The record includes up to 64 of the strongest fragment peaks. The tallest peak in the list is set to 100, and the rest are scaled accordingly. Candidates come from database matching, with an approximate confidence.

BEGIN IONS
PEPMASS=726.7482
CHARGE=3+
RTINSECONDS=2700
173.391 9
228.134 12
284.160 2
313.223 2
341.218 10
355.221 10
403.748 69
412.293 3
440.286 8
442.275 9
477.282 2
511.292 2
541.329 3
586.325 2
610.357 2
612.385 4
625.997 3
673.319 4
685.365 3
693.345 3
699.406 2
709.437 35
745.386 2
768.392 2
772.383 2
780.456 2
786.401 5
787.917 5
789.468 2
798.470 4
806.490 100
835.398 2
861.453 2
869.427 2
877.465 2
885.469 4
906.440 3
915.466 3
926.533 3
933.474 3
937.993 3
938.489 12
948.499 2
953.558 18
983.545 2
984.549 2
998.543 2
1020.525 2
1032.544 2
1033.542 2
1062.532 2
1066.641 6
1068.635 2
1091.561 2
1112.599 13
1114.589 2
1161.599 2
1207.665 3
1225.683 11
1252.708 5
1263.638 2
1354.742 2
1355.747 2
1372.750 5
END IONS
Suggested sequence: GAVLVTSGLQGELFPPGLPVAR (confident, 99%)
Modified residues: none
Explained intensity: 76%
Cleavages seen: 13 of 21
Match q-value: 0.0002
Protein: Cell shape-determining protein MreC (mreC, A0A0D8FXX3)
Location: 216-237
Annotation: {"y4": 442.28, "y6": 612.39, "y7": 709.44, "y7^2": 355.22, "y8": 806.49, "y8^2": 403.75, "y9": 953.56, "y9^2": 477.28, "y10": 1066.64, "y12": 1252.71, "b3": 228.13, "b4": 341.22, "b5": 440.29, "b6": 541.33, "b9": 798.47, "b10": 926.53, "b11": 983.55, "b12": 1112.60, "b13": 1225.68, "b14": 1372.75, "y8-NH3": 789.47, "b7-H2O": 610.36, "b9-H2O": 780.46, "b13-H2O": 1207.67, "b14-H2O": 1354.74, "a4": 313.22, "a5": 412.29, "b14-H2O isotope": 1355.75}

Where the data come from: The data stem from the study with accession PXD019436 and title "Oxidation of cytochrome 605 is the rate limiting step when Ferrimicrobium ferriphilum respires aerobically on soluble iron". The sample was sourced from Ferrimicrobium acidiphilum DSM 19497. Conditions of this sample: run type: fraction series; strain: DSM 19497; material: cells; fraction: basic reverse phase fraction 03. enzyme=trypsin. Acquired on Orbitrap Fusion with HCD.